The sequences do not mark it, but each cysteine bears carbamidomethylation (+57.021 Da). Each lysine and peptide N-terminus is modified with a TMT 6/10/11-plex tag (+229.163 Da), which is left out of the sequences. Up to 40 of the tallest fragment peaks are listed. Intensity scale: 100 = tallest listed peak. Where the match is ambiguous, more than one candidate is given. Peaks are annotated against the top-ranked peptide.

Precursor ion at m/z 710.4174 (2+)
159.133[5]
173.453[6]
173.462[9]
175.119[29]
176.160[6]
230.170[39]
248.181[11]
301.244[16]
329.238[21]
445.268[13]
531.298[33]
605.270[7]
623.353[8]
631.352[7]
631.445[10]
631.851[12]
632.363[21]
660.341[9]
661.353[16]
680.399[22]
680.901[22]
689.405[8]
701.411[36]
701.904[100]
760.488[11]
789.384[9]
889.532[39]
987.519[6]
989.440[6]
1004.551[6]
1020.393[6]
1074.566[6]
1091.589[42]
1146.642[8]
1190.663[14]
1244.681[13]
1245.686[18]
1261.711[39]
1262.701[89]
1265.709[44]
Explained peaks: y1 +R = 175.119 | y3 +KV = 631.445 | y4 +E = 760.488 | y5 +E = 889.532 | y5++ = 445.268 | y6 +D = 1004.551 | y7 +S = 1091.589 | b1 +V = 329.238 | b3 +SD = 531.298 | b4 +E = 660.341 | b5 +E = 789.384 | b6 +K = 1146.642 | b7++ +V = 623.353 | y7-NH3 = 1074.566 | a1 = 301.244 | precursor-H2O++ = 701.411 | precursor-NH3++ = 701.904 | tag ion = 230.170
Assignment: VSDEEKVR, 0.99
PTMs: only the fixed ones
Intensity explained: 53%
Bonds covered: 7 of 7
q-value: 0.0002
Protein match: F-actin-capping protein subunit alpha-1 (CAPZA1, P52907)
Position in protein: 8-15
Species: Homo sapiens

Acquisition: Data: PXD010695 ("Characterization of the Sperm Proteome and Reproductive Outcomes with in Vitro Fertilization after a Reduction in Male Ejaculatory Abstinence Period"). Taxonomy: Homo sapiens. Experimental condition: material: sperm from semen; clinical group: normal. Cleavage enzyme: trypsin. MS instrument: Orbitrap Fusion | fragmentation: HCD.